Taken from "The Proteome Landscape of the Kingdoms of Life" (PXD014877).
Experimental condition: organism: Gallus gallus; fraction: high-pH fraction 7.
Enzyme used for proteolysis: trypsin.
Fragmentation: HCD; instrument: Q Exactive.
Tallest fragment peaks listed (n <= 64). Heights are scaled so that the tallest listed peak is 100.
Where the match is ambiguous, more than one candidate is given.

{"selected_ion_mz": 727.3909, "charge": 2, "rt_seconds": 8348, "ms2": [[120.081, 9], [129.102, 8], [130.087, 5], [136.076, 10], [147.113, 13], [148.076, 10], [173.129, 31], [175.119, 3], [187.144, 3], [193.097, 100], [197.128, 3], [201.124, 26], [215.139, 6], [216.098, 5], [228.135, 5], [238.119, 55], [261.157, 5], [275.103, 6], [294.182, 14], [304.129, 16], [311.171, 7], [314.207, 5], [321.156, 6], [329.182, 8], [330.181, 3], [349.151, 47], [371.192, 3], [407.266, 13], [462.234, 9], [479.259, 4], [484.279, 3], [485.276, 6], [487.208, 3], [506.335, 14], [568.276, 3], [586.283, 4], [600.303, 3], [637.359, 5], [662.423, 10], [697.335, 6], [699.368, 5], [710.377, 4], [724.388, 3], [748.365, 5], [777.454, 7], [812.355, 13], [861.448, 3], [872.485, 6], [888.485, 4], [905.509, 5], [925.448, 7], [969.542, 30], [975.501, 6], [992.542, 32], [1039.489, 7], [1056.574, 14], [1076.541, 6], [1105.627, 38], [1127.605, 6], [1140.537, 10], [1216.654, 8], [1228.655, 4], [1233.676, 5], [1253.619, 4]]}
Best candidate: (+57.02)-YQLSQDGVVLFK
Conf.: fairly confident
Chemical formula: C67H104N16O20 | Species: Gallus gallus | Precursor neutral mass: 1452.767 Da | Order not shown by the fragments: G7-V8
Matched peaks:
193.097 → a(1)
349.151 → b(2)
1105.627 → y(10)
992.542 → y(9)
173.129 → internal LS-CO
201.124 → internal LS
294.182 → y(2)
506.335 → y(4)
147.113 → y(1)
407.266 → y(3)
662.423 → y(6)
136.076 → imm. Y
120.081 → imm. F
462.234 → b(3)
129.102 → y(1)-H2O
329.182 → internal QLS
1216.654 → y(11)-NH3
311.171 → internal QLS-H2O
777.454 → y(7)
321.156 → a(2)
905.509 → y(8)
216.098 → internal SQ
1233.676 → y(11)
130.087 → y(1)-NH3
888.485 → y(8)-NH3
371.192 → internal DGVV